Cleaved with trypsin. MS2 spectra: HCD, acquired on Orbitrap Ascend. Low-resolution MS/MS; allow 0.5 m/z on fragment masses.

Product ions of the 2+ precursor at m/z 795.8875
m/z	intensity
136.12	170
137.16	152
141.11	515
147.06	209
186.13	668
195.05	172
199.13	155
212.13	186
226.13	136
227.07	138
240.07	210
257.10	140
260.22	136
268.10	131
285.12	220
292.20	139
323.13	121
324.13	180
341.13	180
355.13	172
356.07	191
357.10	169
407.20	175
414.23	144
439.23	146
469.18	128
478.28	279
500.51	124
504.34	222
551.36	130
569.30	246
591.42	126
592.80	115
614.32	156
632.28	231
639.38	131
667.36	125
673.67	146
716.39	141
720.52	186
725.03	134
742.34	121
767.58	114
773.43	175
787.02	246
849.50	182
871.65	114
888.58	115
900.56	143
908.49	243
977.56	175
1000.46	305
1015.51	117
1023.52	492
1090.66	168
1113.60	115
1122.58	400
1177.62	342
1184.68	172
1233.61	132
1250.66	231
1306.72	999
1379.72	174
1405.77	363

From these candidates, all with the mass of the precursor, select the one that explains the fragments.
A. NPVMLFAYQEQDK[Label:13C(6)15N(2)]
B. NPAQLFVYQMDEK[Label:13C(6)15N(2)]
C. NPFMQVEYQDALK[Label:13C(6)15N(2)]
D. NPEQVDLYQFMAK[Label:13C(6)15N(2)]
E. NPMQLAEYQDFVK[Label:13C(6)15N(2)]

D, that is, NPEQVDLYQFMAK[Label:13C(6)15N(2)]. Matched b and y ions stand at 3 for A, 2 for B, 4 for C, 12 for D and 4 for E.

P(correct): 0.99
Assignments:
Y immonium	136.12
b2-NH3	195.05
b2	212.13
y2	226.13
b3-H2O	323.13
b3-NH3	324.13
b3	341.13
b4	469.18
y4	504.34
b5-NH3	551.36
y5-H2O	614.32
y5	632.28
p-H2O++	787.02
y7	908.49
y8	1023.52
y9	1122.58
y10-NH3	1233.61
y10	1250.66
y11	1379.72